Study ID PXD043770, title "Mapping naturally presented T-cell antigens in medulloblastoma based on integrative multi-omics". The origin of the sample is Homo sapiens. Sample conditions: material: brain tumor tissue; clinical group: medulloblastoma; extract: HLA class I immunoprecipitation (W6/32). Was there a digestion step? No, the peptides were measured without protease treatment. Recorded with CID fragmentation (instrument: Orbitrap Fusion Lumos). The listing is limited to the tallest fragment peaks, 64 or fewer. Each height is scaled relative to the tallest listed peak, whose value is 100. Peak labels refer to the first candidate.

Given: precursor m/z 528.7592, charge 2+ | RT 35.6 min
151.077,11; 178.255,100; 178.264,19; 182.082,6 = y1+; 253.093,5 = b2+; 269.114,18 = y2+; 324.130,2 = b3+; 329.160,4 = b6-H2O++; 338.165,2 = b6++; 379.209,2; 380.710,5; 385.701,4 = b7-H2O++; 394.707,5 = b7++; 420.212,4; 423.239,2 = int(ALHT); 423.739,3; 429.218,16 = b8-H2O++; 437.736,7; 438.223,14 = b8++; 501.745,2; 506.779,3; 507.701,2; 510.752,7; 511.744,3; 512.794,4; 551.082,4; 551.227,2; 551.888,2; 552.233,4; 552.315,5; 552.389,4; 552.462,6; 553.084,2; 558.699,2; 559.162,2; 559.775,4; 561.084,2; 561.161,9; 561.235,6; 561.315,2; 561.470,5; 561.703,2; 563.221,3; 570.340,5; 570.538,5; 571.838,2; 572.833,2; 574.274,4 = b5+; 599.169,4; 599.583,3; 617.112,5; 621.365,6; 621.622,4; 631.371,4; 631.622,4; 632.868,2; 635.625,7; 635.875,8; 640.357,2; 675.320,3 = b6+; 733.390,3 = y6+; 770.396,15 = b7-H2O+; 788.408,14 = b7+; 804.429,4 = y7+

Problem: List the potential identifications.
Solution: DHALHTISY, 99%

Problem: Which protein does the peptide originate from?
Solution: Amyloid-beta A4 precursor protein-binding family A member 3 (APBA3, O96018), residues 288 to 296.

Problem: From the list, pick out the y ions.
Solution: y1, y2, y6 and y7.